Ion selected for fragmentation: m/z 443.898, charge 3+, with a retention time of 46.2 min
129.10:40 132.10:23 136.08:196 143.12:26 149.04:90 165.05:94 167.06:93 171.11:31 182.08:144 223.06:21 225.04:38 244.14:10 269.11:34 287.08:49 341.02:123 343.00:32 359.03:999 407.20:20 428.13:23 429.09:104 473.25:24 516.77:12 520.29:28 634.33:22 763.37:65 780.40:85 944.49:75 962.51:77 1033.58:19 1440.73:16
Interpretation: SRYLNEKAVSY
P(correct): 99%
Intensity explained: 26%
Bond coverage: 8 of 10
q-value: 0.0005
Protein: Phosphatidylinositol-binding clathrin assembly protein (PICALM, Q13492)
Taxon: Homo sapiens
Peak assignments:
y1	182.08
y2	269.11
b2	244.14
b3	407.20
b4	520.29
b5	634.33
b6	763.37
b8	962.51
b8-H2O	944.49
imm. Y	136.08

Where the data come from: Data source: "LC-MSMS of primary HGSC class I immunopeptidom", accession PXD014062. Source species: Homo sapiens. Experimental condition: material: ovarian tumor tissue; clinical group: high-grade serous ovarian carcinoma; extract: MHC class I immunoprecipitated peptides (W6/32). Enzyme field: none; sample not digested. Source instrument: Q Exactive HF.